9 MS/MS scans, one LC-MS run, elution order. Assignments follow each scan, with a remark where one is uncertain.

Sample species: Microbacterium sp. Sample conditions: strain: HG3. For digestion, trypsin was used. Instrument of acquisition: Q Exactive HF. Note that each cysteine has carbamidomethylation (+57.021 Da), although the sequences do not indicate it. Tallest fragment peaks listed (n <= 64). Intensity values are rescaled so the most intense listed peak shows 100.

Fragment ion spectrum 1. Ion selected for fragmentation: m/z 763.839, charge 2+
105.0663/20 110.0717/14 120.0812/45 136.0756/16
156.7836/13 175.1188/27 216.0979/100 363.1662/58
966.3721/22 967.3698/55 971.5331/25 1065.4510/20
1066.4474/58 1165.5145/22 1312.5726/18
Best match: SQFVVCEGCDAVR
Probability correct: 90%
Peak identities:
- y_1, 175.1188
- y_8, 966.3721
- y_9, 1065.4510
- b_2, 216.0979
- b_3, 363.1662
- immonium F, 120.0812

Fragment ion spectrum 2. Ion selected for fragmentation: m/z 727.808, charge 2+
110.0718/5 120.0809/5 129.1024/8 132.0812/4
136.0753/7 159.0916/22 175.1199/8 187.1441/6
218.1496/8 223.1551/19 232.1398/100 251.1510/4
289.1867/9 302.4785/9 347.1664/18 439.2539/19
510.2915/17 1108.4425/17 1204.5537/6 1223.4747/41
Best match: WGMDFAREDDGR
Probability correct: 90%
Peak identities:
- y_1, 175.1199
- y_2, 232.1398
- y_3, 347.1664
- b_9, 1108.4425
- b_10, 1223.4747
- immonium F, 120.0809
- immonium W, 159.0916

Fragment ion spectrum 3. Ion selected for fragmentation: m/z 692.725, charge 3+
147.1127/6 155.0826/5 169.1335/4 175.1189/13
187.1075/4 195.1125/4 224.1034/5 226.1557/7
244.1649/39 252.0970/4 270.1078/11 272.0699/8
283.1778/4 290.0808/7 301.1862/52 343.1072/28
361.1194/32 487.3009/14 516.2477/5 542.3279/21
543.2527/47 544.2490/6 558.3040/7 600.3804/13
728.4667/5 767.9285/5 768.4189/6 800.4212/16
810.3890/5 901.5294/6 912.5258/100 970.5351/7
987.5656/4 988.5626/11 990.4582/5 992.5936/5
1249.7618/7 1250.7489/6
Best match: RAAEDAGRPVAILVDLQGPK
Probability correct: 90%
Peak identities:
- y_1, 147.1127
- y_2, 244.1649
- y_3, 301.1862
- y_5, 542.3279
- y_12, 1249.7618
- b_5, 543.2527
- b_15^2+, 767.9285
- y_2-18, 226.1557
- y_3-18, 283.1778
- b_8-17, 810.3890

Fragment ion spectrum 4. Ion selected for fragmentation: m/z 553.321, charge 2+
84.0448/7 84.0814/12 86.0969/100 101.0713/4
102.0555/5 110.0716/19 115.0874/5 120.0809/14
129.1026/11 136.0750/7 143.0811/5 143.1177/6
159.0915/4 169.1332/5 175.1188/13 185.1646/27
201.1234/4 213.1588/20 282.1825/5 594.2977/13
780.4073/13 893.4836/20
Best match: IVLSVASGGFR
Probability correct: 90%
Peak identities:
- y_1, 175.1188
- y_6, 594.2977
- y_8, 780.4073
- y_9, 893.4836
- b_2, 213.1588
- a_2, 185.1646
- int(LS), 201.1234
- immonium L/I, 86.0969
- immonium F, 120.0809

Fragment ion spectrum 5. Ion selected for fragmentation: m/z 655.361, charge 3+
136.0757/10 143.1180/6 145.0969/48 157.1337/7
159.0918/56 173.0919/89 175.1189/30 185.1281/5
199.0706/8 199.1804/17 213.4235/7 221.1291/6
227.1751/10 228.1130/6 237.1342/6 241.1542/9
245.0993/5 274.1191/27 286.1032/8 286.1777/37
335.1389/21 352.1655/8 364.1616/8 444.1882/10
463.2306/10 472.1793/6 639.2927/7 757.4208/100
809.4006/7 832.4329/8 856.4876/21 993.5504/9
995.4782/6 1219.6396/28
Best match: TALLAAGFPEHVPGVTIDR
Probability correct: 90%
Peak identities:
- y_1, 175.1189
- y_7, 757.4208
- y_8, 856.4876
- y_9, 993.5504
- y_11, 1219.6396
- b_2, 173.0919
- b_3, 286.1777
- a_2, 145.0969
- int(AL-28), 157.1337
- int(AL), 185.1281
- int(LL-28), 199.1804
- int(LL), 227.1751
- int(HV), 237.1342
- int(PEH), 364.1616
- int(PEHV), 463.2306

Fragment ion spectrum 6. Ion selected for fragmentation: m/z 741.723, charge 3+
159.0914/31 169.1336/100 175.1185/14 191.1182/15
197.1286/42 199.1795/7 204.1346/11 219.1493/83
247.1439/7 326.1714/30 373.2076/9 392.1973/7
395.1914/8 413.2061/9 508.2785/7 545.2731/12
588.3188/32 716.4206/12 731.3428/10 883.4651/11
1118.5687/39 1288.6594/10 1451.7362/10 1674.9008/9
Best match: FVPVESIYAVCEIKPVMNK
Probability correct: 90%
Peak identities:
- y_3, 392.1973
- y_5, 588.3188
- y_6, 716.4206
- y_9, 1118.5687
- y_11, 1288.6594
- y_12, 1451.7362
- b_2, 247.1439
- a_2, 219.1493
- int(PVE), 326.1714
- int(PVES), 413.2061

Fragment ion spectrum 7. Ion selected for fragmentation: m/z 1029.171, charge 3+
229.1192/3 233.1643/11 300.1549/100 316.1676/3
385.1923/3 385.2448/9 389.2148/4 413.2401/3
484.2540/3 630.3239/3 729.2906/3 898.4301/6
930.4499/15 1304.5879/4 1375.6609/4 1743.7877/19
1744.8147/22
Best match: ALDIPAFSVQYHPEAAAGPHDANYLFDR
Probability correct: 60%
Peak identities:
- y_7, 898.4301
- y_11, 1304.5879
- y_12, 1375.6609
- y_16, 1743.7877
- b_3, 300.1549
- b_4, 413.2401
- a_4, 385.2448
- int(LD), 229.1192
- int(PAFSVQ), 630.3239

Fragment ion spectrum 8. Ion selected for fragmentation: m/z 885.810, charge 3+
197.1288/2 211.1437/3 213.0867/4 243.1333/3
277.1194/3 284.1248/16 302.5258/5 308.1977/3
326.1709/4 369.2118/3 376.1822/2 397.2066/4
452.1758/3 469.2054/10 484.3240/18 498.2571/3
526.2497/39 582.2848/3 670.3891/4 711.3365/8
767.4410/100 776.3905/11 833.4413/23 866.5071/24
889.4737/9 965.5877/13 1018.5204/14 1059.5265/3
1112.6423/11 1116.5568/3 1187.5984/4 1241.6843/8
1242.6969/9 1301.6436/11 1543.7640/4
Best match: APDLEPPLPEGANIEFVVPGEPLVR
Probability correct: 99%
Peak identities:
- y_4, 484.3240
- y_6, 670.3891
- y_7, 767.4410
- y_8, 866.5071
- y_9, 965.5877
- y_10, 1112.6423
- y_11, 1241.6843
- b_3, 284.1248
- b_4, 397.2066
- b_5, 526.2497
- b_8, 833.4413
- b_10, 1059.5265
- b_11, 1116.5568
- b_12, 1187.5984
- b_13, 1301.6436
- b_15, 1543.7640
- a_4, 369.2118
- a_5, 498.2571
- int(VP), 197.1288
- int(PL), 211.1437
- int(PD), 213.0867
- int(LE), 243.1333
- int(EF), 277.1194
- int(PPL), 308.1977
- int(PDL), 326.1709
- int(PEGAN), 469.2054
- int(PEGANI), 582.2848
- y_11 13C, 1242.6969

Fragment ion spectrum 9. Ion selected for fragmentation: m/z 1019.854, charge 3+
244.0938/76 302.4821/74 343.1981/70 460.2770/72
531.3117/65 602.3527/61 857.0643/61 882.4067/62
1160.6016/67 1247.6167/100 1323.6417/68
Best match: TGIAAEGAQQLEATIQDLSDQMLAAAAELK
Probability correct: 60%
Peak identities:
- y_4, 460.2770
- y_5, 531.3117
- y_6, 602.3527
- y_11, 1160.6016
- y_12, 1247.6167
- b_4, 343.1981
- b_14-18, 1323.6417
- int(QD), 244.0938